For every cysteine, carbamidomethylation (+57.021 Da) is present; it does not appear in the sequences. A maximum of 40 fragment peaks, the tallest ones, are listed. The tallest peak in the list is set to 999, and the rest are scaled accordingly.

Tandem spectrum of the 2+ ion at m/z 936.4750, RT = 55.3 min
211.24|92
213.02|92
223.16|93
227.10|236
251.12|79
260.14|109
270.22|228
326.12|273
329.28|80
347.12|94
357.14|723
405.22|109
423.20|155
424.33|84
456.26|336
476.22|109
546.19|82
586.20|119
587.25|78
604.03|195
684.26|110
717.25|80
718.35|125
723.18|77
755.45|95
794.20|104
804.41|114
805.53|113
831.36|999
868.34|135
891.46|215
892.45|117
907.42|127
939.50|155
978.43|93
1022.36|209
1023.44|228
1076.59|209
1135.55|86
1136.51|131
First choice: VTSYATNLMSSLQESLK 99%
Mods: none; Chemical formula: C80H134N20O29S; Calculated mass: 1870.9346 Da; Mass error: +0.4 ppm; Matched intensity: 24%; Bond coverage: 7 of 16; From protein: Flotillin-like protein FloT (floT, O32076); Taxon: Bacillus subtilis; Observed mass: 1870.935 Da
Annotated peaks:
ion	m/z
y3	347.12
y4	476.22
y6	717.25
y7	804.41
y8	891.46
y9	1022.36
y10	1135.55
y5-H2O	586.20
b3-H2O	270.22
a4	423.20
y2 or a3	260.14
y8 isotope	892.45

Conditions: The sample material stems from Bacillus subtilis subsp. subtilis NCIB 3610 = ATCC 6051 = DSM 10. Conditions of this sample: strain: NCIB 3610; material: pellicle biofilm cells; time: 28 h. The digesting enzyme was trypsin. Frag. method: HCD. Fragment masses are of low resolution, good to about 0.5 m/z.